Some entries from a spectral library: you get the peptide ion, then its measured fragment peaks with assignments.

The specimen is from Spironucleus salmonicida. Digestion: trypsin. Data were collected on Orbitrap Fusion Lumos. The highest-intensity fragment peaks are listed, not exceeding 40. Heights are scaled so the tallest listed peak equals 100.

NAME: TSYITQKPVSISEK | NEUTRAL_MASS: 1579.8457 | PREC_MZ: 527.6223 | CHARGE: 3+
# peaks
[122.081,25];
[129.102,24] [y1-H2O];
[130.086,5] [y1-NH3];
[136.075,39] [Y immonium];
[147.112,12] [y1];
[161.091,25] [a2];
[189.086,16] [b2];
[199.180,16];
[223.107,6] [internal SY-CO];
[227.175,5];
[230.112,18] [internal TQ];
[240.133,21];
[249.159,25] [internal YI-CO];
[251.102,10] [internal SY];
[258.143,6] [y2-H2O];
[276.154,12] [y2];
[277.154,16] [internal YI];
[334.138,15] [b3-H2O];
[341.181,6];
[352.149,6] [b3];
[363.186,11] [y3];
[444.261,6] [y8²⁺];
[476.270,5] [y4];
[499.285,5] [y9-H2O²⁺];
[558.812,32] [y10²⁺];
[563.301,16] [y5];
[610.797,60];
[615.355,27] [y11²⁺];
[667.341,24];
[696.888,29] [y12²⁺];
[740.403,17] [y13²⁺];
[759.421,100] [y7];
[832.354,5];
[887.517,26] [y8];
[945.444,18];
[972.258,5];
[1116.621,19] [y10];
[1564.009,5];
[1564.211,6];
[1564.425,7]
P(correct): 99%

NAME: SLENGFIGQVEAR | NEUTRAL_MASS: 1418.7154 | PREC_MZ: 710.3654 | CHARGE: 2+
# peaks
[120.080,5] [F immonium];
[122.080,5];
[147.104,4];
[155.745,4];
[173.128,42] [a2];
[175.117,5] [y1];
[201.122,12] [b2];
[209.533,5];
[244.164,6];
[245.591,5];
[246.155,8] [y2];
[247.910,7];
[319.137,8] [internal NGF];
[375.197,9] [y3];
[474.265,8] [y4];
[495.295,7];
[579.992,12];
[584.075,10];
[589.090,6];
[659.342,100] [y6];
[686.798,8];
[686.860,8];
[772.426,70] [y7];
[919.495,12] [y8];
[970.488,9];
[970.600,11];
[970.707,8];
[970.794,8];
[976.513,38] [y9];
[1090.559,37] [y10];
[1219.595,9] [y11];
[1349.776,8]
P(correct): 99%

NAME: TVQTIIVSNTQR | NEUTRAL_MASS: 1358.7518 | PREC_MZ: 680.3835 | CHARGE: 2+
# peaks
[173.128,26] [a2];
[201.123,12] [b2];
[212.102,10] [internal QT-H2O];
[230.113,6] [internal QT];
[239.094,4];
[329.180,12] [b3];
[412.217,13] [b4-H2O];
[430.229,8] [b4];
[486.262,4];
[486.297,10];
[493.018,10];
[495.930,4];
[507.292,5] [y9-H2O²⁺];
[516.275,4];
[522.753,4];
[525.300,6] [b5-H2O];
[571.317,12] [y10-H2O²⁺];
[571.820,17];
[573.511,22];
[579.654,5];
[605.299,36] [y5];
[607.565,5];
[607.989,6];
[612.826,14];
[615.851,6];
[615.906,14];
[619.117,13];
[622.016,5];
[631.286,6];
[704.365,45] [y6];
[714.100,4];
[817.451,100] [y7];
[930.534,26] [y8];
[971.866,4];
[972.101,6];
[1031.581,38] [y9];
[1142.615,5] [y10-NH3];
[1159.642,6] [y10];
[1160.639,11];
[1161.582,4]
P(correct): 99%

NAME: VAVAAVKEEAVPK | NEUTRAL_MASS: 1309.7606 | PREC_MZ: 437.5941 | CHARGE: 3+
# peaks
[122.081,15];
[129.102,30] [y1-H2O];
[143.117,45] [a2];
[147.112,16] [y1];
[169.097,4];
[171.112,43] [b2];
[186.123,22];
[226.154,15] [y2-H2O];
[242.149,21] [internal AVA];
[244.165,100] [y2];
[279.985,4];
[313.185,14] [internal AVAA];
[343.232,3] [y3];
[385.253,4];
[429.198,4] [internal EEAV];
[450.262,11] [y8²⁺];
[485.781,15] [y9²⁺];
[521.298,27] [y10²⁺];
[529.296,4];
[544.318,8];
[557.291,41];
[570.832,15] [y11²⁺];
[606.351,17] [y12²⁺];
[628.327,4];
[656.357,15];
[658.385,36];
[659.389,48];
[672.354,20] [y6];
[699.361,4];
[727.397,13];
[768.440,8];
[798.434,24];
[800.446,27] [y7];
[897.499,13] [b9];
[899.516,11] [y8];
[968.539,12] [b10];
[970.554,7] [y9];
[971.081,6];
[971.172,4];
[1041.589,4] [y10]
P(correct): 99%